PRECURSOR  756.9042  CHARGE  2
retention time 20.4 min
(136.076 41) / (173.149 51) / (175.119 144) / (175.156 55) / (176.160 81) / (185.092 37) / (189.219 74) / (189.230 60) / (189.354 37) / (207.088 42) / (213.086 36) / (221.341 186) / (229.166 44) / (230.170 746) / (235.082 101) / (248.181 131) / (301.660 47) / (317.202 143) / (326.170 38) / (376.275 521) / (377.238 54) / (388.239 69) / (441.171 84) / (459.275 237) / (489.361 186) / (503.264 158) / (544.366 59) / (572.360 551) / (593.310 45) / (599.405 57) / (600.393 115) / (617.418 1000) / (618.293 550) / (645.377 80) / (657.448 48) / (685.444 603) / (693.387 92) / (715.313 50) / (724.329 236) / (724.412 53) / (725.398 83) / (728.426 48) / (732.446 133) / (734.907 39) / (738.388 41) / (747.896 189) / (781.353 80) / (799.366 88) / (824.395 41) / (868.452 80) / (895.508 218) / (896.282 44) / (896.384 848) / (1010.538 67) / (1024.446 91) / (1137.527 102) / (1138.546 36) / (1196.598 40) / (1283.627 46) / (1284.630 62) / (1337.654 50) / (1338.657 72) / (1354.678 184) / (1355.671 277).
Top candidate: [+229.1629]-SGEDYN[+0.9840]QLK[+229.1629]
How sure: 0.99
Molecular formula: C60[13C]8H107N13[15N]2O23
Calculated mass: 1511.7873 Da
Precursor mass error: +4.3 ppm
Explained intensity: 53%
Taxon: Oceanidesulfovibrio marinus
Stretches of unproven order: G2-E3
Marked peaks:
- 617.418: y3
- 896.384: b6
- 230.170: tag ion
- 618.293: b4
- 376.275: y1
- 895.508: y5
- 747.896: p-H2O²⁺
- 489.361: y2
- 503.264: b3
- 317.202: b1
- 732.446: y4
- 600.393: y3-NH3
- 1137.527: b8
- 1024.446: b7
- 781.353: b5
- 1010.538: y6
- 599.405: y3-H2O
- 136.076: Imm-Y
- 1196.598: y8

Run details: Sample source (organism): Oceanidesulfovibrio marinus. Sample details: run type: fraction series; strain: CS1; material: cells. enzyme=trypsin. These are HCD spectra acquired on Q Exactive Plus.